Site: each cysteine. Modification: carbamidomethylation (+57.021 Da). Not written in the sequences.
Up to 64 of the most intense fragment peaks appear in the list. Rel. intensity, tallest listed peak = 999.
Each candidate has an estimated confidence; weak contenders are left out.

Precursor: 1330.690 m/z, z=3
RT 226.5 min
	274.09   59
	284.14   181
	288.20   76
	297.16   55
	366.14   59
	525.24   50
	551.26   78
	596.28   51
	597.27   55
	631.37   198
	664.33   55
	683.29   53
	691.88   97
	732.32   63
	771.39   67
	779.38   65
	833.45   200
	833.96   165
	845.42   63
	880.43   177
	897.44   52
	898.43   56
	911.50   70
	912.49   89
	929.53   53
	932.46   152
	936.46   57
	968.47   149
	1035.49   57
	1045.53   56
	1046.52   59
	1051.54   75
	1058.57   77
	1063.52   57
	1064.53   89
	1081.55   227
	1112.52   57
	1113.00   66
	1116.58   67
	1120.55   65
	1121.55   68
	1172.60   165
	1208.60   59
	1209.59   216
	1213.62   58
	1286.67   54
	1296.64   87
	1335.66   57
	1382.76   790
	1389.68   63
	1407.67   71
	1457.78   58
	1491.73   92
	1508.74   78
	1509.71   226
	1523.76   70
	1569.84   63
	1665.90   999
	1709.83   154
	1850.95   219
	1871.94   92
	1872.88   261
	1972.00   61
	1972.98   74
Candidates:
1. GAGNPQASTLALQSNITQCLLGQPWPLNEAQVQASVVK isolated at M+1: 75%
2. GAGNPQASTLALQSNITQ(+0.98)CLLGQPWPLNEAQVQASVVK: 10%
Protein: Treacle protein (TCOF1, Q13428) | Taxon: Homo sapiens | Observed mass: 3989.048 Da (M+1 peak)
Labelled peaks for the leading candidate: 1665.90 = y(15) | 1382.76 = y(13) | 1081.55 = b(12) | 1850.95 = y(17) | 1209.59 = b(13) | 833.45 = y(15)++ | 631.37 = y(6) | 284.14 = int PW | 880.43 = b(10)-NH3 | 1172.60 = y(11) | 968.47 = b(11) | 691.88 = y(13)++ | 1064.53 = b(12)-NH3 | 1296.64 = b(14) | 1058.57 = y(10) | 1523.76 = b(16) | 1063.52 = b(12)-H2O | 297.16 = int PQA | 597.27 = b(7) iso1 | 929.53 = y(9) | 683.29 = b(8) | 897.44 = b(10) | 596.28 = b(7) | 525.24 = b(6)

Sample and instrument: organism=Homo sapiens. Conditions of this sample: strain: OVISE; material: cultured cells; genotype: ARID1A mutant with tet-inducible wild-type ARID1A; treatment: vehicle (DMSO); time: 96 h; medium: RPMI 1640 with 10% fetal calf serum. Protein cleavage by trypsin. The spectra were recorded with HCD fragmentation.